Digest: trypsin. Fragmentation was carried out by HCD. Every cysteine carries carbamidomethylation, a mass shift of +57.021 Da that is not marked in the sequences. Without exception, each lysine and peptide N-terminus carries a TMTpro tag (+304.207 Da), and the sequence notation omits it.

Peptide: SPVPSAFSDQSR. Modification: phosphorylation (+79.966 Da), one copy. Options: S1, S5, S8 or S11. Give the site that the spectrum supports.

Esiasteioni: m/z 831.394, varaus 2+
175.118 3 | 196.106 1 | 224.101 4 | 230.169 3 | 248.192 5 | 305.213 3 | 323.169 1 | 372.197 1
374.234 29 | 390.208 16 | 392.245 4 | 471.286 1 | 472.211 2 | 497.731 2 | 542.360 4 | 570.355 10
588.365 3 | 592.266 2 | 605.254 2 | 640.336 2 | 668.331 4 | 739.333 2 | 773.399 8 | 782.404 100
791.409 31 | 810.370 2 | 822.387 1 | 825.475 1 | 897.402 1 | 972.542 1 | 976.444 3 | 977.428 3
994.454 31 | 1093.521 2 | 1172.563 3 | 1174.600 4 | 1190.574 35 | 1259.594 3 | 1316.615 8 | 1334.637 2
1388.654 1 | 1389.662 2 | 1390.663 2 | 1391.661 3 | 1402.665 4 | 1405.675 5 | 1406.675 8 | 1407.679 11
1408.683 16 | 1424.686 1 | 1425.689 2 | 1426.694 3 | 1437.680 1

Compatible with b(3) at 668.331, y(9) at 994.454 and y(11) at 1190.574: S1. Not compatible: S5. The observation of b(3) at 668.331, y(9) at 994.454 and y(11) at 1190.574 is consistent with S1 and inconsistent with S8. Localization to S1 is in line with y(3) at 390.208, y(9) at 994.454 and y(11) at 1190.574; localization to S11 is not. The site is S1: S(ph)PVPSAFSDQSR.

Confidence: confident
Fragment matches: 175.118 (y(1)) | 305.213 (cleaved tag) | 372.197 (y(3)-H2O) | 390.208 (y(3)) | 471.286 (b(2)-H3PO4) | 472.211 (b(1)) | 497.731 (y(9)^2) | 570.355 (b(3)-H3PO4) | 592.266 (y(5)) | 605.254 (internal-PSAFSD) | 640.336 (a(3)) | 668.331 (b(3)) | 739.333 (y(6)) | 782.404 (precursor-H3PO4^2) | 810.370 (y(7)) | 822.387 (precursor-H2O^2) | 825.475 (b(6)-H3PO4) | 897.402 (y(8)) | 972.542 (b(7)-H3PO4) | 976.444 (y(9)-H2O) | 977.428 (y(9)-NH3) | 994.454 (y(9)) | 1093.521 (y(10)) | 1172.563 (y(11)-H2O) | 1174.600 (b(9)-H3PO4) | 1190.574 (y(11))